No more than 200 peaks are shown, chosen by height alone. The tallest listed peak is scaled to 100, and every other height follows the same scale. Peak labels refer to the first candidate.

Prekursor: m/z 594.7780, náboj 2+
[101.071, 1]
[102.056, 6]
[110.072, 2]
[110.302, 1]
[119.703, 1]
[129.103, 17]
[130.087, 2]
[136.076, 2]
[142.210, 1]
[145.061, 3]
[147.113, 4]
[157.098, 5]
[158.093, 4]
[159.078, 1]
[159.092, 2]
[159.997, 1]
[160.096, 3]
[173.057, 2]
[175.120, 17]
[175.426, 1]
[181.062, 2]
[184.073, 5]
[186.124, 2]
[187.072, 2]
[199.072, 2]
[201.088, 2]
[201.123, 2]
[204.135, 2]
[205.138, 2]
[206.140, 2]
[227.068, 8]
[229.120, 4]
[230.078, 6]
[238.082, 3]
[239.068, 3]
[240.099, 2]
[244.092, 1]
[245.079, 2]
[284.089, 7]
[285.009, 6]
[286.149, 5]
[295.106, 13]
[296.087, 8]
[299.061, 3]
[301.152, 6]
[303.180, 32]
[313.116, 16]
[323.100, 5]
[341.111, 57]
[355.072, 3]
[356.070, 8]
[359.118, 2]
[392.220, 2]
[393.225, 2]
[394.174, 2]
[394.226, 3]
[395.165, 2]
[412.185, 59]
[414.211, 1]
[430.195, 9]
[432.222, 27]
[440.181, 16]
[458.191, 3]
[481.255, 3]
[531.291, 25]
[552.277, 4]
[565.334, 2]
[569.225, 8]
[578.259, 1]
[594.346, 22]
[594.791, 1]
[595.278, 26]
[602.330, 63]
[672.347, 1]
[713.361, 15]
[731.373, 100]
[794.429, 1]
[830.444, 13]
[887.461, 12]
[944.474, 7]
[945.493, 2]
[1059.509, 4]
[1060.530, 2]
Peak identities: 731.373 is y6; 602.330 is y5; 341.111 is b4-H2O; 303.180 is y2; 432.222 is y3; 531.291 is y4; 175.120 is y1; 129.103 is int GV-CO; 440.181 is b5-H2O; 713.361 is y6-H2O; 830.444 is y7; 887.461 is y8; 430.195 is a5; 227.068 is b2-H2O; 569.225 is b6-H2O; 284.089 is b3-H2O; 944.474 is y9; 102.056 is a1; 230.078 is int N(+0.98)GG; 157.098 is int GV; 286.149 is y2-NH3; 229.120 is int VE; 1059.509 is y10; 158.093 is y1-NH3; 458.191 is b5; 145.061 is int N(+0.98)G-CO; 201.123 is int VE-CO; 173.057 is int N(+0.98)G; 359.118 is b4; 201.088 is int EA; 245.079 is b2; 414.211 is y3-H2O; 101.071 is imm(Q)
Peptide call: EN(+0.98)GGVEAVEQR (secure, 99%)
Modified residues: deamidation on N2 | Elemental formula: C47H77N15O21 | Calculated monoisotopic mass: 1187.5418 Da | Protein match: Phosphoserine aminotransferase (serC, P80862) | Taxon: Bacillus subtilis

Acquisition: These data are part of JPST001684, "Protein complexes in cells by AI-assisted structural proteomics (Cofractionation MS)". The biological material was derived from Bacillus subtilis subsp. subtilis str. 168. The sample: strain: 168. Protein cleavage by trypsin. These spectra were measured on Q Exactive.